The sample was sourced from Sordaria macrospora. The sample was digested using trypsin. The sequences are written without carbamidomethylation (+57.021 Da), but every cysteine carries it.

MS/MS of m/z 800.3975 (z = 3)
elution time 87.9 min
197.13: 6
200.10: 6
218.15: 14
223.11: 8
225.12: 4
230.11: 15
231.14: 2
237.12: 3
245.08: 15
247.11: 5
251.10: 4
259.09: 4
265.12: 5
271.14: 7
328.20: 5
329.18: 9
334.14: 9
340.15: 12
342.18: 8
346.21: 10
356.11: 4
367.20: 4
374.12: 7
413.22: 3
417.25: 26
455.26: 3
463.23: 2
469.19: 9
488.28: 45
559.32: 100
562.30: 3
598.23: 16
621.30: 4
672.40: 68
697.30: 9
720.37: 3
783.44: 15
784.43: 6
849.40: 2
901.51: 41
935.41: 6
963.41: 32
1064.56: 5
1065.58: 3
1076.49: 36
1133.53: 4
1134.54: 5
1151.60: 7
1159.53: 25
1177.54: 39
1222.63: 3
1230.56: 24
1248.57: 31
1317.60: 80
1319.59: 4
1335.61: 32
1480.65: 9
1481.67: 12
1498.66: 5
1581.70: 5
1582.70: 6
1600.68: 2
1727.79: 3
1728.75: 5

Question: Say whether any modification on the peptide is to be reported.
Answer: Yes, it has cyclisation to pyroglutamate on the N-terminus.

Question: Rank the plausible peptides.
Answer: [Gln->pyro-Glu]-QLDEEVEHLTASYTQLAAAQAK
How sure: 99%

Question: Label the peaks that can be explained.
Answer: 197.13 a2, 200.10 int. AQ, 218.15 y2, 223.11 int. SY-CO, 225.12 b2, 230.11 int. TQ, 237.12 int. YT-CO, 245.08 int. DE, 247.11 int. YT-H2O, 251.10 int. SY, 259.09 int. EE, 265.12 int. YT, 271.14 int. AAQ, 328.20 y7-NH3^2, 329.18 y3-NH3, 340.15 b3, 342.18 int. AAAQ, 346.21 y3, 356.11 int. DEE-H2O, 374.12 int. DEE, 417.25 y4, 469.19 b4, 488.28 y5, 559.32 y6, 598.23 b5, 672.40 y7, 697.30 b6, 783.44 y8-NH3, 901.51 y9, 935.41 a8, 963.41 b8, 1064.56 y10, 1076.49 b9, 1151.60 y11, 1159.53 b10-H2O, 1177.54 b10, 1222.63 y12, 1230.56 b11-H2O, 1248.57 b11, 1317.60 b12-H2O, 1335.61 b12, 1480.65 b13-H2O, 1481.67 b13-NH3, 1498.66 b13, 1581.70 b14-H2O, 1582.70 b14-NH3, 1727.79 b15

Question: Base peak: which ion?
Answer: m/z 559.32: y6, the last 6 residues (AAAQAK), charge 1+.

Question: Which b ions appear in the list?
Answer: b2, b3, b4, b5, b6, b8, b9, b10, b11, b12, b13 and b15.